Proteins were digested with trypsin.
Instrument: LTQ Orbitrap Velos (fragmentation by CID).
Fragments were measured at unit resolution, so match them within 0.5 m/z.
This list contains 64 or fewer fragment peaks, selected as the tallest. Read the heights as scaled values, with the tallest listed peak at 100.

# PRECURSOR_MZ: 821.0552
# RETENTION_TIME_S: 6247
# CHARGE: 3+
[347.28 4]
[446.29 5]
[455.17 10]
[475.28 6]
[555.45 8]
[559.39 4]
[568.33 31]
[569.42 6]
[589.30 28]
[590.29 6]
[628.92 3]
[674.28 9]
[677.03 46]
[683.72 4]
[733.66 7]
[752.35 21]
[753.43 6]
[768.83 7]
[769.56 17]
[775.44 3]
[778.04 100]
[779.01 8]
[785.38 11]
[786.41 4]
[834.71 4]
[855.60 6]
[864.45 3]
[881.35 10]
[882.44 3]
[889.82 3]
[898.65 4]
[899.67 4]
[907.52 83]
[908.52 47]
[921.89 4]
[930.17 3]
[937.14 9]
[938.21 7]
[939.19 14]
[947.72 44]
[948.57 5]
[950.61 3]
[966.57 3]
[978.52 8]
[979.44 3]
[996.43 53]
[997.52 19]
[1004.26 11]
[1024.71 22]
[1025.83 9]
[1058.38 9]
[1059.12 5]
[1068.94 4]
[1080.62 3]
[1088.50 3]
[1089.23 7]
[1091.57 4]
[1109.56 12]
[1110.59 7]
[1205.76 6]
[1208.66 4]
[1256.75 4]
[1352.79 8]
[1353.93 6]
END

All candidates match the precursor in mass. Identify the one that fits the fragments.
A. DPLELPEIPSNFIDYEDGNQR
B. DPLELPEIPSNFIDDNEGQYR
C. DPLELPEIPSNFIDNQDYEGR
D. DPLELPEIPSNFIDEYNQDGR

D. The b and y ions that match come to 19 for A, 18 for B, 18 for C and 22 for D.

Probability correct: 99%
Peak labels:
778.04 → y13 2+
907.52 → b8
996.43 → y8
908.52 → b8 isotope
677.03 → b12 2+
947.72 → y16 2+
568.33 → b5
589.30 → y5
752.35 → y6
997.52 → y8 isotope
1109.56 → y9
1004.26 → y17 2+
881.35 → y7
455.17 → b4
1058.38 → b18 2+
937.14 → b16 2+
1352.79 → b12
555.45 → y9 2+
1110.59 → y9 isotope
569.42 → b5 isotope
590.29 → y5 isotope
1353.93 → b12 isotope
475.28 → y4
753.43 → y6 isotope
1205.76 → b11
855.60 → b15 2+
1091.57 → b10
347.28 → y3
864.45 → y7-NH3
628.92 → y10 2+
882.44 → y7 isotope